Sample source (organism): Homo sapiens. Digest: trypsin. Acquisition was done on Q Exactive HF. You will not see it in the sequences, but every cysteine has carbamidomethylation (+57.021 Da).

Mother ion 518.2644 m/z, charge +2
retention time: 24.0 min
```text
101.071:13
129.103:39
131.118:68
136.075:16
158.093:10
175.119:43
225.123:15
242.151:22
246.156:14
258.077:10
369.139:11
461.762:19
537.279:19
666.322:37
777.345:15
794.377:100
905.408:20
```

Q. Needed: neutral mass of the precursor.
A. 1034.514 Da [(m/z − 1.00728) × 2].

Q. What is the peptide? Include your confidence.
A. LQQEYQAR [confident, 99%]

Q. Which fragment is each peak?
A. 101.071 [Q immonium], 136.075 [Y immonium], 158.093 [y1-NH3], 175.119 [y1], 225.123 [b2-NH3], 242.151 [b2], 246.156 [y2], 537.279 [y4], 666.322 [y5], 794.377 [y6], 905.408 [y7-NH3]

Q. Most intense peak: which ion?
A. The identity of the m/z 794.377 peak is y6: the last 6 residues (QEYQAR), charge 1+.

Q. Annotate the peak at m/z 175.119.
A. The ion observed at m/z 175.119 is y1. It represents the last residue (R), charge 1+.

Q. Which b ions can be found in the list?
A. b2.